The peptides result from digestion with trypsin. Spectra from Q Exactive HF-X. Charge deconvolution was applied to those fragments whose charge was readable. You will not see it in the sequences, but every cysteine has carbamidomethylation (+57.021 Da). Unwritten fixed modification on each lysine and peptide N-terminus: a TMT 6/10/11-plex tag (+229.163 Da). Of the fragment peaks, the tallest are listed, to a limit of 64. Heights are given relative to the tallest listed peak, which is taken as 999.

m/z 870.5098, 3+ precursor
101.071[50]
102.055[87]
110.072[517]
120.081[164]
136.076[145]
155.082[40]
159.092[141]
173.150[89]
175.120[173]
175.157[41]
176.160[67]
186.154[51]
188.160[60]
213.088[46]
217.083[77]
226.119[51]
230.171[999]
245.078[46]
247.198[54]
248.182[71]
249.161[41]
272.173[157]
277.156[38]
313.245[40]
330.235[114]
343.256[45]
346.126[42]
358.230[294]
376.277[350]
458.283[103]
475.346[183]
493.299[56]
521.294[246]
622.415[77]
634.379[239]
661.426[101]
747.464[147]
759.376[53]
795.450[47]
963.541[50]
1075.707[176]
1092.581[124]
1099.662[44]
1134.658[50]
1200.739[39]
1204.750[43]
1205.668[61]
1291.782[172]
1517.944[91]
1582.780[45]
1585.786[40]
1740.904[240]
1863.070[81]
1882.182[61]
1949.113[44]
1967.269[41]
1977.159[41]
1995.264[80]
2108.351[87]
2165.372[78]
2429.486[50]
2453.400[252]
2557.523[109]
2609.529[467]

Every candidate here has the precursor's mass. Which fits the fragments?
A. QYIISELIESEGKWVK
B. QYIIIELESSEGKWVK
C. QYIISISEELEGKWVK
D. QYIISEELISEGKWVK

QYIISEELISEGKWVK, labeled D. The counts of b and y ions that match are 13 for A, 12 for B, 11 for C and 16 for D.

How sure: 99%
Peak identities:
230.171,intact tag
2609.529,parent+
376.277,y1+
358.230,b1+
521.294,b2+
634.379,b3+
475.346,y2+
1075.707,y5+
1291.782,y7+
747.464,b4+
136.076,imm. Y
159.092,imm. W
1092.581,b7+
330.235,a1+
661.426,y3+
1517.944,y9+
102.055,imm. E
1863.070,y12+
1205.668,b8+
493.299,a2+
963.541,b6+
101.071,imm. Q
1949.113,b13+
1204.750,y6+
346.126,internal-SEE